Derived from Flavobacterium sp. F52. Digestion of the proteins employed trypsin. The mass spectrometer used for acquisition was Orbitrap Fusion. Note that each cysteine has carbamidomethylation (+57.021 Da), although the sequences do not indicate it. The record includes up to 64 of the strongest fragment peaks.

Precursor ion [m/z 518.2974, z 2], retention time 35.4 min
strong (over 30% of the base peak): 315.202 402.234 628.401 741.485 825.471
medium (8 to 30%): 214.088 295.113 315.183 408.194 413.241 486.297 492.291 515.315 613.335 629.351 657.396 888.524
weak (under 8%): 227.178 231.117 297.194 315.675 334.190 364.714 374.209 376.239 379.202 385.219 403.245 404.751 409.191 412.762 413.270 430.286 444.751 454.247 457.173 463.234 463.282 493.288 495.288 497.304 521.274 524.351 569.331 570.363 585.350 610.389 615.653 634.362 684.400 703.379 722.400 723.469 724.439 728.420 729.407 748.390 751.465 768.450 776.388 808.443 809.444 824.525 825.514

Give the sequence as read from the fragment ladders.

Given a precursor m/z of 518.2974 and a charge of 2+, the neutral mass equals 1034.580 Da.

The y series is read from the C-terminus and starts from water plus a proton (19.018):
y 315.202: +296.184 = a gap, not read here
y 402.234: +87.032 = S
y 515.315: +113.081 = L/I
y 628.401: +113.086 = L/I
y 741.485: +113.084 = L/I
y 888.524: +147.039 = M(+15.99)
Step from the last y ion to MH+: 147.06 = F

b series | from N-terminus | start H+ (1.007):
b2 295.113: +294.106 = tentatively F + M(+15.99), or M + Y, order unknown
b3 408.194: +113.081 = L/I
b4 521.274: +113.080 = L/I
b5 634.362: +113.088 = L/I

These steps get as far as FM[+15.9949]LLLS(296.184 Da), leaving the gaps open. L = Leu or Ile.

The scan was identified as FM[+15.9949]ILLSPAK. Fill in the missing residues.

Gap 296.184 -> PAK (296.185)
The whole peptide comes to 1034.583 Da, against 1034.580 measured.

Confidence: almost certain
Interpreted peaks: 295.113 = b2, 297.194 = y3-18, 315.202 = y3, 374.209 = int(M[+15.9949]IL), 402.234 = y4, 408.194 = b3, 486.297 = p-64^2, 497.304 = y5-18, 515.315 = y5, 521.274 = b4, 570.363 = b5-64, 610.389 = y6-18, 628.401 = y6, 634.362 = b5, 657.396 = b6-64, 703.379 = b6-18, 723.469 = y7-18, 741.485 = y7, 824.525 = y8-64, 888.524 = y8